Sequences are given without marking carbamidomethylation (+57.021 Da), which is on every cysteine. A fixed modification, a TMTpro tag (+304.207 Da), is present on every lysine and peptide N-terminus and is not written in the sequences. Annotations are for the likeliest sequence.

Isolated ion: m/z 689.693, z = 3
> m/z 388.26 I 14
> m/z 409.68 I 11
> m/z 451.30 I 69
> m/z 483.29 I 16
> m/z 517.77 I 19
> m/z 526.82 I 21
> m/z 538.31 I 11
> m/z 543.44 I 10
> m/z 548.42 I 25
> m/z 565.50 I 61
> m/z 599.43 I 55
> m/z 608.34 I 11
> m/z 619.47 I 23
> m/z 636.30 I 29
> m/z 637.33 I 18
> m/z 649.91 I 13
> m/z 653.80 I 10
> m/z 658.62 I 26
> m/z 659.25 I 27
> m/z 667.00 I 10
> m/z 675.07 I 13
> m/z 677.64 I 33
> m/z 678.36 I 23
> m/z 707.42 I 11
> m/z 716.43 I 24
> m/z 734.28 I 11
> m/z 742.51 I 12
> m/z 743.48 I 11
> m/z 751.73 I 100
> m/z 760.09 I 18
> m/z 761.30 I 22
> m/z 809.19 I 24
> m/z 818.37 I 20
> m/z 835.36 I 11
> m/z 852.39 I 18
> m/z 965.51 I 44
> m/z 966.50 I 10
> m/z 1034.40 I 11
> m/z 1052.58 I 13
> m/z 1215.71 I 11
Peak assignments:
451.30 → y1
483.29 → b7²⁺
517.77 → b8-H2O²⁺
526.82 → b8²⁺
548.42 → y2-NH3
565.50 → y2
599.43 → b9-H2O²⁺
608.34 → b9²⁺
619.47 → b3
636.30 → y3
649.91 → b10-H2O²⁺
653.80 → y9²⁺
659.25 → b10²⁺
707.42 → b11-H2O²⁺
751.73 → b12²⁺
761.30 → b5
809.19 → b13²⁺ or y13-NH3²⁺
818.37 → b6
835.36 → y5-NH3
852.39 → y5
965.51 → b7
966.50 → b7 M+1
1052.58 → b8
1215.71 → b9
Sequences that fit:
1. T[+27.9949]GQAAGFSYTDANK (good)
PTMs: formylation on T1 | Formula: C78[13C]14H141N19[15N]4O30 | Calculated mass: 2066.0566 Da | Matched intensity: 72% | From protein: Cytochrome c, somatic (Cycs, P62897) | Taxon: Mus musculus | Measured neutral mass: 2066.057 Da

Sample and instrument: Species sampled: Mus musculus. A TMTpro 16-plex reference sample built from liver proteomes of eight genetically divergent mouse strains serves as a standard to measure reporter-ion interference, using peptides carrying strain-specific missense variants. The same mixed standard was injected in triplicate with three acquisition methods (high-resolution MS2, SPS-MS3, real-time-search MS3), each with and without FAIMS ion mobility. Conditions of this sample: material: liver; mixed channels: liver from 8 mouse strains (129S1/SvImJ, A/J, C57BL/6J, CAST/EiJ, NOD/ShiLtJ, NZO/HlLtJ, PWK/PhJ, WSB/EiJ). Enzyme used for proteolysis: trypsin. Peptides were fragmented with CID and the spectra were recorded on Orbitrap Eclipse. Fragments were measured at unit resolution, so match them within 0.5 m/z.